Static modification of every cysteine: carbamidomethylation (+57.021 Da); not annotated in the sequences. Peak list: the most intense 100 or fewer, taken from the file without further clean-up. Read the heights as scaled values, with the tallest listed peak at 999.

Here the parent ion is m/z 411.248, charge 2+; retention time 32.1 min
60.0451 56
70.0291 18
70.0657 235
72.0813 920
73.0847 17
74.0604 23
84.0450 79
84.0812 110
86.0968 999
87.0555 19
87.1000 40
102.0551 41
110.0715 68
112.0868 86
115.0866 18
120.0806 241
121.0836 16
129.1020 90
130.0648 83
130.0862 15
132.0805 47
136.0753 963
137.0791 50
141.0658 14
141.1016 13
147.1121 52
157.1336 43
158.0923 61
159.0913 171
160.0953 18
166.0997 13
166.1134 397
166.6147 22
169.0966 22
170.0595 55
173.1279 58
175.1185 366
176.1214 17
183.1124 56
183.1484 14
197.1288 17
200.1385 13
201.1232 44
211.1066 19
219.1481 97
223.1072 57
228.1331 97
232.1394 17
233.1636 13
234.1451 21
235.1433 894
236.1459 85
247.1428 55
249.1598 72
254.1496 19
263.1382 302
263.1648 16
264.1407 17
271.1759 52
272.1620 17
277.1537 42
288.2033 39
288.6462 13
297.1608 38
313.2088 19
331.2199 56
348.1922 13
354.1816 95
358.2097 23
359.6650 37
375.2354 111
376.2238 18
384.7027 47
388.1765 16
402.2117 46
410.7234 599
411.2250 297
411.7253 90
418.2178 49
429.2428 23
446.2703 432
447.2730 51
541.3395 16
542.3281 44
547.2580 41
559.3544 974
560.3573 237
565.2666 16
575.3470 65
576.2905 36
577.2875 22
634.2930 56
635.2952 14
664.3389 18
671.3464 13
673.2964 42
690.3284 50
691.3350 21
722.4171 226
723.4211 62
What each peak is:
y1 175.12
y2 288.20
y3 375.24
y4 446.27
y5 559.35
y6 722.42
b2 263.14
b3 376.22
y1-17 158.09
y2-17 271.18
y5-18 541.34
y5-17 542.33
b3-18 358.21
a2 235.14
internal SI-28 173.13
internal SI-18 183.11
internal SI 201.12
internal YL-28 249.16
internal LAS-18 254.15
internal LAS 272.16
internal YL 277.15
internal YLA 348.19
Imm-S 60.05
Imm-V 72.08
Imm-L/I 86.10
Imm-R-17 112.09
Imm-Y 136.08
Imm-V M+1 73.08
Imm-L/I M+1 87.10
Imm-Y M+1 137.08
y1 M+1 176.12
a2 M+1 236.15
b2 M+1 264.14
y4 M+1 447.27
y5 M+1 560.36
y6 M+1 723.42
Peptide: VYLASIR [secure]
Calculated monoisotopic mass: 820.4807 Da | Matched intensity: 64% | Bonds covered: 6 of 6 | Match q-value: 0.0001 | From protein: Nuclease and tudor domain-containing protein (TGGT1_238050, S7URW3) | Measured neutral mass: 820.481 Da

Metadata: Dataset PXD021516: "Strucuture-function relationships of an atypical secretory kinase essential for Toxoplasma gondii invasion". Taxon: Toxoplasma gondii GT1. Proteins were cut into peptides with trypsin. Instrument used: Q Exactive Plus.